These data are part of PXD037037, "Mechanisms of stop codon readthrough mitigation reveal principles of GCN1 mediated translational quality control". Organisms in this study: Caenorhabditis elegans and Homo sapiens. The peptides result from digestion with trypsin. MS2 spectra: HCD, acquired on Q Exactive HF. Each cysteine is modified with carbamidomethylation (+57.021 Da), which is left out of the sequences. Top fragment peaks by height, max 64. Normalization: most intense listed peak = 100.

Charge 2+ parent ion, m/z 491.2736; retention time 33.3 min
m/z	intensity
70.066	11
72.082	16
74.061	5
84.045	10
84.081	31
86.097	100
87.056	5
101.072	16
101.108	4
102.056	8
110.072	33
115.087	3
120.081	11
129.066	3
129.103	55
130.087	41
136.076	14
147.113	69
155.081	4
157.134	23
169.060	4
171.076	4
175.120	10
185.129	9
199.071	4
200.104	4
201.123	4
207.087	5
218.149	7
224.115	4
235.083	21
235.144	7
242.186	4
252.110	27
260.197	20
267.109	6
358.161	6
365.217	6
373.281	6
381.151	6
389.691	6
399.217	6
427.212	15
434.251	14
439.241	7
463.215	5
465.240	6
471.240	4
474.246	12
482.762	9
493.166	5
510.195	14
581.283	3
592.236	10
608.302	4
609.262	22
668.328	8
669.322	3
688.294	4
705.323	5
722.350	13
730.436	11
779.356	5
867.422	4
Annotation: y1 +K 147.113; y2 +L 260.197; y3 +L 373.281; y6 +EEV 730.436; y7^2 +H 434.251; b2 +NH 252.110; b3 +E 381.151; b4 +E 510.195; b5 +V 609.262; b6 +L 722.350; y1-H2O 129.103; y1-NH3 130.087; y2-H2O 242.186; b2-NH3 235.083; b4-NH3 493.166; b5-NH3 592.236; b6-NH3 705.323; a1 87.056; a2 224.115; p-NH3^2 482.762; internal HE 267.109; internal EEV 358.161; immonium V 72.082; immonium E-H2O 84.045; immonium K-NH3 84.081; immonium L/I 86.097; immonium K 101.108; immonium E 102.056; immonium H 110.072
Rank 1: NHEEVLLK
Estimated confidence: confident, 99%
Mods: none | Elemental formula: C43H72N12O14 | Mass error: +3.6 ppm | Intensity explained: 70% | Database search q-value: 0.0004 | Source protein: Sensitive to high expression protein 9, mitochondrial (C01H6.8, A5JYT3) | Position in protein: 48-55 | Protein's organism: Caenorhabditis elegans | Observed mass: 980.533 Da